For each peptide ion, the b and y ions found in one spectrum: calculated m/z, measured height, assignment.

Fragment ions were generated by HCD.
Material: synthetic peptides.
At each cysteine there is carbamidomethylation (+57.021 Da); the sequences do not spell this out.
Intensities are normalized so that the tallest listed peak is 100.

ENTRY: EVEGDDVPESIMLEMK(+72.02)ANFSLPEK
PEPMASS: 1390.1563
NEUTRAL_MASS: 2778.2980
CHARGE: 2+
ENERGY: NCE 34
147.113 (19) y1
229.118 (17) b2
373.208 (100) y3
573.324 (13) y5
645.236 (14) b6
720.393 (13) y6
905.460 (30) y15^2
905.473 (30) y8
1105.589 (16) y9
1236.629 (15) y10
1365.672 (26) y11
1609.796 (29) y13
1722.880 (19) y14
$$$$

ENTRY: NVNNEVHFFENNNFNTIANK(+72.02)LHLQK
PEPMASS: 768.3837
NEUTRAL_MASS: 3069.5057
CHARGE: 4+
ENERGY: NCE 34
147.113 (33) y1
214.119 (38) b2
275.171 (13) y2
388.255 (20) y3
512.301 (8) y8^2
525.314 (46) y4
568.843 (15) y9^2
571.247 (6) b5
619.367 (6) y10^2
638.398 (23) y5
676.388 (8) y11^2
729.823 (5) b12^2
838.515 (14) y6
952.557 (36) y7
1023.595 (100) y8
1136.679 (31) y9
1230.554 (7) b10
1237.726 (26) y10
1351.769 (24) y11
1498.838 (10) y12
$$$$

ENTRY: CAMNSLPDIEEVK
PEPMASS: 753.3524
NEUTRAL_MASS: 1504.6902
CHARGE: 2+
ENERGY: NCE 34
147.113 (22) y1
232.075 (82) b2
246.181 (11) y2
363.116 (40) b3
375.224 (7) y3
504.266 (15) y4
564.190 (7) b5
572.298 (4) y10^2
617.350 (20) y5
677.275 (74) b6
732.377 (7) y6
829.430 (100) y7
942.514 (17) y8
1029.546 (17) y9
1143.589 (17) y10
1274.630 (15) y11
$$$$

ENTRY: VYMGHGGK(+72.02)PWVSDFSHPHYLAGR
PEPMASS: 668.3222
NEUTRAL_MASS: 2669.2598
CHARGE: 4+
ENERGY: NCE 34
175.119 (15) y1
232.140 (4) y2
263.139 (10) b2
303.178 (8) y3
358.696 (2) y6^2
394.180 (1) b3
407.222 (9) y7^2
416.262 (8) y4
451.713 (5) b8^2
475.751 (5) y8^2
500.239 (5) b9^2
519.267 (6) y9^2
579.325 (10) y5
588.260 (5) b5
590.290 (2) y15^3
592.802 (13) y10^2
642.813 (3) b11^2
645.281 (4) b6
650.315 (7) y11^2
693.831 (57) y12^2
702.303 (5) b7
716.384 (10) y6
740.696 (4) y19^3
743.365 (37) y13^2
813.437 (100) y7
836.405 (11) y14^2
857.738 (2) y22^3
884.931 (19) y15^2
902.419 (46) b8
950.495 (9) y8
1013.500 (2) y17^2
1037.528 (37) y9
1042.011 (3) y18^2
1184.596 (4) y10
1185.551 (8) b10
1299.623 (2) y11
1386.655 (7) y12
1485.723 (2) y13
$$$$

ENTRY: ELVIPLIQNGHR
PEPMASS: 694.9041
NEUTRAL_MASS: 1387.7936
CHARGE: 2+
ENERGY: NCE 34
175.119 (14) y1
243.134 (47) b2
342.202 (24) b3
455.286 (1) b4
467.764 (14) y8^2
483.242 (2) y4
524.307 (2) y9^2
611.301 (5) y5
724.385 (10) y6
837.469 (4) y7
934.522 (100) y8
1146.674 (4) y10
$$$$